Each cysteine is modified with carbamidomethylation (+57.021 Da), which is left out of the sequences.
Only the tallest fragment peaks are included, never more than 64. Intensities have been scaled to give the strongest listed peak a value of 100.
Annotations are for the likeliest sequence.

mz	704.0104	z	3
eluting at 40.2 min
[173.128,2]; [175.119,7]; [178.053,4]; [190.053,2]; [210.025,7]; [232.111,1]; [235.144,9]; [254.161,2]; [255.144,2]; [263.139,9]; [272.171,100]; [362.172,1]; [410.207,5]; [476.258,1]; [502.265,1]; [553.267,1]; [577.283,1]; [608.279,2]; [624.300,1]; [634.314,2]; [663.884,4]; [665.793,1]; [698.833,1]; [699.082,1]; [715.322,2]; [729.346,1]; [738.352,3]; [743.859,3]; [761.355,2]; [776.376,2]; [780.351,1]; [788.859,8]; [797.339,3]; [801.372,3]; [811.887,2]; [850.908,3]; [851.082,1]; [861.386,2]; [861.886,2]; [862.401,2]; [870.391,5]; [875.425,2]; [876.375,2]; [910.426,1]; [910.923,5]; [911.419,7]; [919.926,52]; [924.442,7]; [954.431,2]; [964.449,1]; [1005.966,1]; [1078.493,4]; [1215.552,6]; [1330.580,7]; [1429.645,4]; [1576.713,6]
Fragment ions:
  175.119 y1 +R
  272.171 y2 +P
  743.859 y12++
  801.372 y13++ +D
  850.908 y14++ +V
  924.442 y15++ +F
  1005.966 y16++ +Y
  263.139 b2 +VY
  410.207 b3 +F
  624.300 b5 +VD
  761.355 b6 +H
  738.352 b12++
  811.887 b13++ +F
  862.401 b14++ +T
  919.926 b15++ +D
  254.161 y2-H2O
  255.144 y2-NH3
  729.346 b12-H2O++
  910.923 b15-H2O++
  911.419 b15-NH3++
  235.144 a2
  362.172 int. FVD
Possible identities:
  VYFVDHNNRTTQFTDPR, confident, 99%
PTMs: none | Molecular formula: C93H136N28O29 | Intensity explained: 71% | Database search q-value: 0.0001 | Protein's organism: Homo sapiens | Measured neutral mass: 2109.009 Da | Order taken from the database: N7-Q12

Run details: The sample originates from Homo sapiens. Sample details: strain: HEK-293T; material: cells. Enzymatic digestion was performed using trypsin. Acquisition details: instrument Q Exactive, fragmentation HCD.